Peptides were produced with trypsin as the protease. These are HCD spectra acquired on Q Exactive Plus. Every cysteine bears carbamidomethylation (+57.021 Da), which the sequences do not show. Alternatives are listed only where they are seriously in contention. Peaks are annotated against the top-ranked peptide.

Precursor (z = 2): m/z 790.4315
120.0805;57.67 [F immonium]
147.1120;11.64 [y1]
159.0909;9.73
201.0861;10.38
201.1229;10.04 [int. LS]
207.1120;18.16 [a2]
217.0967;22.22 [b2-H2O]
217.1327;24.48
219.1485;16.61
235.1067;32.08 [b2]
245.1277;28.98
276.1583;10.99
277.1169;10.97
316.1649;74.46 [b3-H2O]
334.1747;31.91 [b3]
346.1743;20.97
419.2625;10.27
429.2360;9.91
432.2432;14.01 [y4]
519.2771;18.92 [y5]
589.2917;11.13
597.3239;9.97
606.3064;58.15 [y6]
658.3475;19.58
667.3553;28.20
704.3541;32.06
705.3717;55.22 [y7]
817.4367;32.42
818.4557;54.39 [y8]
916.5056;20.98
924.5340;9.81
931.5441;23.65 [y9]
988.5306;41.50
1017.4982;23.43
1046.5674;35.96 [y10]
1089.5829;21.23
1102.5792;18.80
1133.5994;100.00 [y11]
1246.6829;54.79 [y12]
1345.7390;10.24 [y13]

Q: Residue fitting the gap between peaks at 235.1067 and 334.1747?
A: The step is 99.0680; valine (V) has residue mass 99.0684 and matches it.

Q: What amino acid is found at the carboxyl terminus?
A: It is lysine (K).

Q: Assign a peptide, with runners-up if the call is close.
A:
1. FSVLSDLLVSSGVEK	99%

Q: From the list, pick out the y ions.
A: y1, y4, y5, y6, y7, y8, y9, y10, y11, y12 and y13.

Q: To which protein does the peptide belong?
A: FAS1 domain-containing protein (AXG93_1480s1060, A0A176W0U3), residues 88 to 102; number of other genes with the same peptide: 1.

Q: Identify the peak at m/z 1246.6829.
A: The peak at m/z 1246.6829 is the ion y12, which here means the last 12 residues (LSDLLVSSGVEK), charge 1+.

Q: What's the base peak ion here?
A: The annotation at m/z 1133.5994 is y11, which stands for the last 11 residues (SDLLVSSGVEK), charge 1+.